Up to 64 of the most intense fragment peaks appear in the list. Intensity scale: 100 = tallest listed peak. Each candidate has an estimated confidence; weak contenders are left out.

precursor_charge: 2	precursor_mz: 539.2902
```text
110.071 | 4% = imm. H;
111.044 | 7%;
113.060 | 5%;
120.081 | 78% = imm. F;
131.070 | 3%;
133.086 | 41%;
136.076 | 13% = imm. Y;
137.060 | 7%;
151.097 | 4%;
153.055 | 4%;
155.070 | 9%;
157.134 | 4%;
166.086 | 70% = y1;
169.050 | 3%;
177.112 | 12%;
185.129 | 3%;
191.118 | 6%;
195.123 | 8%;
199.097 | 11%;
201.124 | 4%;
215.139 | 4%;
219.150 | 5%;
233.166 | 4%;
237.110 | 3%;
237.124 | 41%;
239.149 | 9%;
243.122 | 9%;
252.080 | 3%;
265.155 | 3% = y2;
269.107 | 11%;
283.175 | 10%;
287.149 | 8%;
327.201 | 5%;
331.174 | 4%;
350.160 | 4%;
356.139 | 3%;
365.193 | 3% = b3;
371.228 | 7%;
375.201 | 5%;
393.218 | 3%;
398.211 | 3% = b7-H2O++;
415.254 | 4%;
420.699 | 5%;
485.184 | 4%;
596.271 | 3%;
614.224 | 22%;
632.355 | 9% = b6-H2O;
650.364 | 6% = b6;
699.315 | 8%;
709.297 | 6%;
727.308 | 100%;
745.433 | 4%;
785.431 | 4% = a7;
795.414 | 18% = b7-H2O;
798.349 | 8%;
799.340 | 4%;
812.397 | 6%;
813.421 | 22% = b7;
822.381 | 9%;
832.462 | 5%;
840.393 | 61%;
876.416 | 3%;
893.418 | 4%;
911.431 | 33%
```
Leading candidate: IHNLATYVF
How sure: 0.98
Competing matches: n/a
Mods: none
Monoisotopic mass: 1076.5655 Da
Error: +0.3 ppm
Matched intensity: 30%
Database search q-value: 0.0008
Protein match: ORM1-like protein 2 (ORMDL2, Q53FV1)
Organism: Homo sapiens
Order not shown by the fragments: I1-N3, L4-T6
Probably co-isolated: MHSEELLAF, charge 2, m/z 538.76; its peaks: y2 237.124, b2 269.107, b3 356.139, b4 485.184, b5 614.224, b6 727.308, b7 840.393, b8 911.431

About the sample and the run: The biological source of the sample is Homo sapiens. Recorded for this sample: material: primary tumor tissue (colon); clinical group: colorectal adenocarcinoma; extract: HLA class I peptides (W6/32 immunoprecipitation). The workflow contained no protease digestion step. The instrument in this experiment was Orbitrap Ascend.